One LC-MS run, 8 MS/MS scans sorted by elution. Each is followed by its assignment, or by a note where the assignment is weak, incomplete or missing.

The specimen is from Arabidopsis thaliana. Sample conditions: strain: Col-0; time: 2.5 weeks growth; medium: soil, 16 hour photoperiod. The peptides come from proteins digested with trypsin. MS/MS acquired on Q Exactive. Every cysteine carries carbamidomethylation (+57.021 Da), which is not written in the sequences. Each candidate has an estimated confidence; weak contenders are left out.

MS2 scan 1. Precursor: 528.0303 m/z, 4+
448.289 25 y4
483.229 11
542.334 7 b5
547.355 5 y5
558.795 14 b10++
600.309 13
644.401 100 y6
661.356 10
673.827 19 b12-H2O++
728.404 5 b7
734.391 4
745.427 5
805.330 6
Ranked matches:
1. KVQSVGEKMEM[Oxidation]TTPVITSK | likely
2. KVQSVGEKM[Oxidation]EMTTPVITSK | unlikely

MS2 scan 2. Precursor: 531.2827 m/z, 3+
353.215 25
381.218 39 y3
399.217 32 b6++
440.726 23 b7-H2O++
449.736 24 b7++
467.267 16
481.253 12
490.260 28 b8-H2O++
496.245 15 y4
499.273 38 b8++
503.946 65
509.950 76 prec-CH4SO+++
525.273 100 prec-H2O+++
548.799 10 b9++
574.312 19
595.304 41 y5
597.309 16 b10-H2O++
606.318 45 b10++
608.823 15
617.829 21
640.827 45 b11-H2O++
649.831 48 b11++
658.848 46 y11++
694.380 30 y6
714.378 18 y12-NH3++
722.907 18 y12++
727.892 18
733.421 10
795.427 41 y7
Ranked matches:
1. M[Oxidation]KDRLHTVVDSFK | confident
Mods: oxidation on M1
Precursor error: +4.7 ppm
Intensity explained: 78%
Bonds covered: 8 of 12
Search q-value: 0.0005
Protein match: PsbP-like protein 1, chloroplastic (PPL1, P82538)
Location: 215-227

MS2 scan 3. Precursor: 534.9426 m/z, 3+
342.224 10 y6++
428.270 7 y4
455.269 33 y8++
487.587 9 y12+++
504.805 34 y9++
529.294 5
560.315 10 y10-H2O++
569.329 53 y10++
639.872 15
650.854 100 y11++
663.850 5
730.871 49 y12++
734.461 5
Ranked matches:
1. AACYEVPEVRPGVR | probable
Mods: only the fixed ones
Precursor error: +4.7 ppm
Intensity explained: 91%
Bonds covered: 7 of 13
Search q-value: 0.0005

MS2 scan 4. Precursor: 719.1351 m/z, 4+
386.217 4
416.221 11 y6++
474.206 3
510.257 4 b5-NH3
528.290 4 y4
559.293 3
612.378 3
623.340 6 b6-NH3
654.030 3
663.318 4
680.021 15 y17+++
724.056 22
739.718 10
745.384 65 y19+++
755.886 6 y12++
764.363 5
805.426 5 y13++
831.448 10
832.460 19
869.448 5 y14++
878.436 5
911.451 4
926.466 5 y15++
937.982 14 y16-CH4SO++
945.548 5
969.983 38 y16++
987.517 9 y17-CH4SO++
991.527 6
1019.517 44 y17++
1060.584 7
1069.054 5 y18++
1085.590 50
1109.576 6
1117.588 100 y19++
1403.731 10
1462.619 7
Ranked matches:
1. ILENGIPVVSNQVQHSIVDM[Oxidation]RPQQR | probable
Mods: oxidation on M20
Precursor error: +4.7 ppm
Intensity explained: 64%
Bonds covered: 10 of 24
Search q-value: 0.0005

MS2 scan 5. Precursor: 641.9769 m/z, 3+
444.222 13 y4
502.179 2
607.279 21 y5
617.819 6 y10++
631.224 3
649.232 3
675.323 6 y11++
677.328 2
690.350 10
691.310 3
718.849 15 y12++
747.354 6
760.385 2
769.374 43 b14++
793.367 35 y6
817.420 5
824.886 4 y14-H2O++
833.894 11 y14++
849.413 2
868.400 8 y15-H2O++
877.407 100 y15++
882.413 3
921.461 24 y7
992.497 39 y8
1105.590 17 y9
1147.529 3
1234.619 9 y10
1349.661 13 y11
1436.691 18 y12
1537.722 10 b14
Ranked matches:
1. AVSETSDELAKWYGPDR | confident
Mods: none
Precursor error: +4.1 ppm
Intensity explained: 90%
Bonds covered: 12 of 16
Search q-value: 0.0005

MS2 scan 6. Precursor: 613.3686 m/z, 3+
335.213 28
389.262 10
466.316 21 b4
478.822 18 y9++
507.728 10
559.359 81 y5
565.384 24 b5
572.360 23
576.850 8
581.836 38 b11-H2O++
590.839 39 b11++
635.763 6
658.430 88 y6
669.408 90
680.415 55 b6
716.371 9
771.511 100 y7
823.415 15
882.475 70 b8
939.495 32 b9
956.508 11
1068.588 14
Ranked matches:
1. RLPVVDSDGKLVGIITR | confident
Mods: none
Precursor error: +3.0 ppm
Intensity explained: 72%
Bonds covered: 8 of 16
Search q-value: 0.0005

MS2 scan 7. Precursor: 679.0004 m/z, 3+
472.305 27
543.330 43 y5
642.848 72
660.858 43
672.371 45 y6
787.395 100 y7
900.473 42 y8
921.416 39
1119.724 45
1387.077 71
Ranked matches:
1. DVDGKTFWDALDEAISPR | possible

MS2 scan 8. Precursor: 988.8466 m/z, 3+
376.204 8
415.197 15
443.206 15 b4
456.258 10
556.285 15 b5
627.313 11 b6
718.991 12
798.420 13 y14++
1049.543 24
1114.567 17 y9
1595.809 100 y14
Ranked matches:
1. [Gln->pyro-Glu]-QPAYLALQPFGTVPAVVDGDYKIFESR | possible